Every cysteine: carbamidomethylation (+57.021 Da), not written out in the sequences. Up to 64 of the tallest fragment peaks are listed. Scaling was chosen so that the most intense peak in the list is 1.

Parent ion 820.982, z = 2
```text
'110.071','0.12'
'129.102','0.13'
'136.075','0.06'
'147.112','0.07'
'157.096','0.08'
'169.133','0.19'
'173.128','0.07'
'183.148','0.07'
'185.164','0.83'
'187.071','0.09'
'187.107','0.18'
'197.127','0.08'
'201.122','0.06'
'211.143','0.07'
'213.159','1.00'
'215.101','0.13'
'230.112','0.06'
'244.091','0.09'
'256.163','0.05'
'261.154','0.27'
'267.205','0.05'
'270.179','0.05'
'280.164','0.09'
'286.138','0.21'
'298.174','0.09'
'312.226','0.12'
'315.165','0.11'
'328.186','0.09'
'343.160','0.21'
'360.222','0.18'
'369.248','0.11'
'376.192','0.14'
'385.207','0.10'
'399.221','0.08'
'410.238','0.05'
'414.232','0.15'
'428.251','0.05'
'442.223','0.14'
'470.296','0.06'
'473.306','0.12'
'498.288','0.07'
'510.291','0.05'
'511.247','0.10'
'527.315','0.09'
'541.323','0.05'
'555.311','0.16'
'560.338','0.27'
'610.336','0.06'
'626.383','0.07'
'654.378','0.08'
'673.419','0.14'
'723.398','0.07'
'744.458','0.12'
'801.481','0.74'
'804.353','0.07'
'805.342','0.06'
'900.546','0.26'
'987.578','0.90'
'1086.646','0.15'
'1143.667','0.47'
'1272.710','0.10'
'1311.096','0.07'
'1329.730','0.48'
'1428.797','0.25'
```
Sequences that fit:
1. VIVGEGVSVGALSLVNK: 99%
PTMs: none
Formula: C73H129N19O23
Cleavages seen: 15 of 16
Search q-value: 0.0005
Organism: Vibrio cholerae
Neutral mass: 1639.949 Da
Interpreted peaks:
```text
'110.071','0.12' unassigned
'129.102','0.13' y1-18
'136.075','0.06' unassigned
'147.112','0.07' y1
'157.096','0.08' internal VG
'169.133','0.19' unassigned
'173.128','0.07' internal LS-28
'183.148','0.07' unassigned
'185.164','0.83' a2
'187.071','0.09' internal GE
'187.107','0.18' internal VS
'197.127','0.08' unassigned
'201.122','0.06' internal LS
'211.143','0.07' unassigned
'213.159','1.00' b2
'215.101','0.13' unassigned
'230.112','0.06' unassigned
'244.091','0.09' internal GEG
'256.163','0.05' unassigned
'261.154','0.27' y2
'267.205','0.05' unassigned
'270.179','0.05' internal IVG
'280.164','0.09' unassigned
'286.138','0.21' internal VGE
'298.174','0.09' unassigned
'312.226','0.12' b3
'315.165','0.11' internal SVGA
'328.186','0.09' unassigned
'343.160','0.21' internal VGEG
'360.222','0.18' y3
'369.248','0.11' b4
'376.192','0.14' unassigned
'385.207','0.10' unassigned
'399.221','0.08' internal IVGE
'410.238','0.05' unassigned
'414.232','0.15' internal SLVN
'428.251','0.05' unassigned
'442.223','0.14' unassigned
'470.296','0.06' a5
'473.306','0.12' y4
'498.288','0.07' b5
'510.291','0.05' unassigned
'511.247','0.10' unassigned
'527.315','0.09' a6
'541.323','0.05' unassigned
'555.311','0.16' b6
'560.338','0.27' y5
'610.336','0.06' unassigned
'626.383','0.07' a7
'654.378','0.08' b7
'673.419','0.14' y6
'723.398','0.07' b8-18
'744.458','0.12' y7
'801.481','0.74' y8
'804.353','0.07' unassigned
'805.342','0.06' unassigned
'900.546','0.26' y9
'987.578','0.90' y10
'1086.646','0.15' y11
'1143.667','0.47' y12
'1272.710','0.10' y13
'1311.096','0.07' unassigned
'1329.730','0.48' y14
'1428.797','0.25' y15
```

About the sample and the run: Sampled organism(s): Vibrio cholerae O1 biovar El Tor str. N16961. The sample: material: cell lysate immunoprecipitate; genotype: wild type with SPA-tagged vcdP over-expression plasmid; treatment: anti-FLAG pull-down; medium: LB; time: mid-log phase. Cleaved with trypsin. Note that the data were acquired on Q Exactive Plus with HCD fragmentation.